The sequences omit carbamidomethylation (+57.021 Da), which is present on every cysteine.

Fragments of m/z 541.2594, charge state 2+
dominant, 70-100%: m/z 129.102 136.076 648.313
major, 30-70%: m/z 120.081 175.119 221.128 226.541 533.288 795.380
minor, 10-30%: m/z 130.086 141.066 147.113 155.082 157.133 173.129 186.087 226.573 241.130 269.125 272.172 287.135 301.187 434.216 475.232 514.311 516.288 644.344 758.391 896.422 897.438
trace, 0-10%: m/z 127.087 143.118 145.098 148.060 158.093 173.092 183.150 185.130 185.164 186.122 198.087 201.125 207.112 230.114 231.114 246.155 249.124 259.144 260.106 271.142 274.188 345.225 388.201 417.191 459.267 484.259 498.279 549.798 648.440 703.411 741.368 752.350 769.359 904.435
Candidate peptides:
#1 GGATFDVCVR - 0.99
Mods: only the fixed ones | Molecular formula: C45H72N14O15S | Calculated monoisotopic mass: 1080.5022 Da | Precursor error: +1.9 ppm | Backbone bonds with an ion: 7 of 9 | Observed mass: 1080.504 Da
Labelled peaks: 120.081: imm(F), 158.093: a3, 175.119: y1, 186.087: b3, 230.114: internal GAT, 269.125: b4-H2O, 274.188: y2, 287.135: b4, 417.191: y3-NH3, 434.216: y3, 475.232: y8-H2O^2, 533.288: y4, 648.313: y5, 795.380: y6, 896.422: y7

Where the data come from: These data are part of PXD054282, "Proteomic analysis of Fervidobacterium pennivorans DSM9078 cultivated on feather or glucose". The sample is from Fervidobacterium pennivorans DSM 9078. Recorded for this sample: strain: DSM 9078; genome: CP003260. Digestion: trypsin. MS instrument: Orbitrap Exploris 480.